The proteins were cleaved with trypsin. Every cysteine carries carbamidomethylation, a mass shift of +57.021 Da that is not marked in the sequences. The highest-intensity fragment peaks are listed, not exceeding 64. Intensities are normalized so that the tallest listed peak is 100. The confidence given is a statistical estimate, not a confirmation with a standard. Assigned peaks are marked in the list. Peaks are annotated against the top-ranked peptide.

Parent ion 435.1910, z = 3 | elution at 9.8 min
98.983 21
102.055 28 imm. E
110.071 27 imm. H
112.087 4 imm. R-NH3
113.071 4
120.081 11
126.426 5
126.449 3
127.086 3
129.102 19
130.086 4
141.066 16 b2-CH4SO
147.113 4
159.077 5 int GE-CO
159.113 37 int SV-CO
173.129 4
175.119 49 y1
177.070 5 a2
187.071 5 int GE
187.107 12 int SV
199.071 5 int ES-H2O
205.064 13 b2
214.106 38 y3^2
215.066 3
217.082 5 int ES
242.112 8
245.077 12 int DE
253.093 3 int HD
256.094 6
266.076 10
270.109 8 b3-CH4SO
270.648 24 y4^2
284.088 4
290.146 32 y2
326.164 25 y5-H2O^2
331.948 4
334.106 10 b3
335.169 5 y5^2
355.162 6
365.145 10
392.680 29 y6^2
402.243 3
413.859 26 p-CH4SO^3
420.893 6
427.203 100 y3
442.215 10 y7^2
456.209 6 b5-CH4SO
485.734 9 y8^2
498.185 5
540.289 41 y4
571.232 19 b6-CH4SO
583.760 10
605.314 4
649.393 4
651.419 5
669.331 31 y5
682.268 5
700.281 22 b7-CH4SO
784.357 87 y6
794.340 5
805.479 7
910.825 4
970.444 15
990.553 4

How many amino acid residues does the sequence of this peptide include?
11 residues.

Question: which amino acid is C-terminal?
Arginine [R].

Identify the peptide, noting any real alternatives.
M[Oxidation]GESVDELHDR [very strong]

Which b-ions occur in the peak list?
b2 and b3.

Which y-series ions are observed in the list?
y1, y2, y3, y4, y5, y6, y7 and y8.